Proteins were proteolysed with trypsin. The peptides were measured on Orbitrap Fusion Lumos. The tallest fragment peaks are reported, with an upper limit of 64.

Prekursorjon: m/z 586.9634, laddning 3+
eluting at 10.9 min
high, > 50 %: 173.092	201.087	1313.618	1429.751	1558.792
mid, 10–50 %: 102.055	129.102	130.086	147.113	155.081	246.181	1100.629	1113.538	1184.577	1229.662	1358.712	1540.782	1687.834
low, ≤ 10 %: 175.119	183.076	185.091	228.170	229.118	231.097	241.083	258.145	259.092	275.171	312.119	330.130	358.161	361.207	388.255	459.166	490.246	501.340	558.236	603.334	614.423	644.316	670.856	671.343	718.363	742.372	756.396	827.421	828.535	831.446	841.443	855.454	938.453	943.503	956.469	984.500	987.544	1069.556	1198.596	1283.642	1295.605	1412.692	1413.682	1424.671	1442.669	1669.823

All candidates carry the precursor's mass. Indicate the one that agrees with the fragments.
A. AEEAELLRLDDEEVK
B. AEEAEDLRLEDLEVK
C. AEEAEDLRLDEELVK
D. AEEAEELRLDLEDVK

D, that is, AEEAEELRLDLEDVK. Matched b and y ions by option: 9 for A, 10 for B, 9 for C and 16 for D.

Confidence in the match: 0.99
Fragment annotation:
| m/z | ion |
|---|---|
| 147.11 | y1 |
| 246.18 | y2 |
| 361.21 | y3 |
| 490.25 | y4 |
| 603.33 | y5 |
| 718.36 | y6 |
| 831.45 | y7 |
| 987.54 | y8 |
| 1100.63 | y9 |
| 1229.66 | y10 |
| 1358.71 | y11 |
| 1429.75 | y12 |
| 1558.79 | y13 |
| 1687.83 | y14 |
| 201.09 | b2 |
| 330.13 | b3 |
| 129.10 | y1-H2O |
| 130.09 | y1-NH3 |
| 228.17 | y2-H2O |
| 670.86 | y11-H2O++ |
| 671.34 | y11-NH3++ |
| 1540.78 | y13-H2O |
| 1669.82 | y14-H2O |
| 183.08 | b2-H2O |
| 312.12 | b3-H2O |
| 173.09 | a2 |
| 229.12 | int(LD) |
| 231.10 | int(EE-CO) |
| 241.08 | int(EE-H2O) |
| 259.09 | int(EE) |
| 358.16 | int(DLE) |
| 102.06 | Imm-E |